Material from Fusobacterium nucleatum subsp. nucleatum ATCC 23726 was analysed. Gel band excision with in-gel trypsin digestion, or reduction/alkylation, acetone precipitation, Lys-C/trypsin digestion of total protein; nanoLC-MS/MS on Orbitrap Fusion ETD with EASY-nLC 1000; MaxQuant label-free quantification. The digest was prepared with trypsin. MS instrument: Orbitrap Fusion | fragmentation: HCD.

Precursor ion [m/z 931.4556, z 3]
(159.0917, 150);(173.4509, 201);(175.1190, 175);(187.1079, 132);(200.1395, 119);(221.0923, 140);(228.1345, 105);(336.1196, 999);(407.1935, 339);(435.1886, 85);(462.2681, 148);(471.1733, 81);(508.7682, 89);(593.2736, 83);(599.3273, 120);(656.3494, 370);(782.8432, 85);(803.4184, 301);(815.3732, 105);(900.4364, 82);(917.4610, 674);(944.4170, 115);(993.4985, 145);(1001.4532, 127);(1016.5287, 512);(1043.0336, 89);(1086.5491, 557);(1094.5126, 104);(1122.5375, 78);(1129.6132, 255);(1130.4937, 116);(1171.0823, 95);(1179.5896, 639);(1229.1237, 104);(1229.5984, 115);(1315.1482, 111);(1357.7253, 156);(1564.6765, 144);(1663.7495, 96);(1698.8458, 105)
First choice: YGDVWSVMRPEDEVIVNFGHTSVR
ID confidence: 0.99
Other contenders: none
Modifications: none; Share of listed intensity explained: 86%; Backbone bonds with an ion: 18 of 23; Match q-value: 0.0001; From protein: Alpha-1,4 glucan phosphorylase (glgP, D5RDL7); Protein positions: 189-212; Taxon: Fusobacterium nucleatum
Fragment annotation:
* 336.1196 = b3
* 917.4610 = y8
* 1179.5896 = y20^2
* 1086.5491 = y19^2
* 1016.5287 = y9
* 656.3494 = y6
* 407.1935 = a4
* 803.4184 = y7
* 1129.6132 = y10
* 175.1190 = y1
* 1357.7253 = y12
* 159.0917 = immonium W
* 462.2681 = y4
* 993.4985 = y17^2
* 1564.6765 = b13
* 221.0923 = b2
* 187.1079 = int SV
* 599.3273 = y5
* 1315.1482 = y23^2
* 1698.8458 = y15
* 1229.1237 = y21^2
* 1094.5126 = b9
* 1663.7495 = b14
* 1171.0823 = y20-NH3^2
* 1043.0336 = y18^2
* 508.7682 = y9^2
* 782.8432 = b13^2
* 435.1886 = b4
* 900.4364 = y8-NH3
* 471.1733 = int PEDE